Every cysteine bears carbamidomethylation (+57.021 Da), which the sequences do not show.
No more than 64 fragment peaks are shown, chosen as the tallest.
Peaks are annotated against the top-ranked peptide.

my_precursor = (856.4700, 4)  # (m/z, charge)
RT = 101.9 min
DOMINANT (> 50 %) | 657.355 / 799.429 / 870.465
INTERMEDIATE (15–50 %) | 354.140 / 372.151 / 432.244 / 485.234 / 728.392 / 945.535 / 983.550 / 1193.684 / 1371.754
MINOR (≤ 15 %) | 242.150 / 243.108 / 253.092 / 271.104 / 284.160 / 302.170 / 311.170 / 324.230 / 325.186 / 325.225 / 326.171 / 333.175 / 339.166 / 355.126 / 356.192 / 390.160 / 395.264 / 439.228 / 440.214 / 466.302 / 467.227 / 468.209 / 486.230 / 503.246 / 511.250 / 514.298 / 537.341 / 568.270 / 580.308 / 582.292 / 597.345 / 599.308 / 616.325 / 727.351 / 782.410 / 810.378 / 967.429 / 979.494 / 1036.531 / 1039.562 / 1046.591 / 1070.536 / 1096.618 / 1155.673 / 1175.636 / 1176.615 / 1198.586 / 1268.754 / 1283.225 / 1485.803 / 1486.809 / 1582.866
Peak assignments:
333.175: y3 +GEK
432.244: y4 +V
657.355: y6 +PQ
728.392: y7 +A
799.429: y8 +A
870.465: y9 +A
983.550: y10 +L
1193.684: y12 +PL
597.345: y12++
390.160: b4
503.246: b5 +I
616.325: b6 +I
271.104: b3-H2O
372.151: b4-H2O
485.234: b5-H2O
1036.531: b10-H2O
1486.809: b28-H2O++
242.150: internal IQ
243.108: internal QN
284.160: internal STI-H2O
302.170: internal STI
311.170: internal NPV
324.230: internal LLP
325.186: internal PQV
326.171: internal PVE
356.192: internal IQN
395.264: internal PLLA
439.228: internal QNPV
440.214: internal NPVE
466.302: internal PLLAA
511.250: internal PQVGE
537.341: internal PLLAAA
Suggested sequence: NSSTIIQNPVETPKKDYSLLPLLAAAPQVGEK via the M+1 peak - highly likely
Modifications: none
Molecular formula: C153H253N39O49
Calculated monoisotopic mass: 3420.8504 Da
Cleavages seen: 11 of 31
Source protein: Coilin (COIL, P38432)
Position in protein: 445-476
Precursor neutral mass: 3421.851 Da (M+1 peak)
Residues the ladder does not order: N1-T4, Q7-L20, P21-L22, P27-Q28, G30-K32

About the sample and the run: Derived from Homo sapiens. The sample: material: cultured cells; fraction: HILIC fraction 14. Protein digestion was performed with trypsin. Fragmentation: HCD.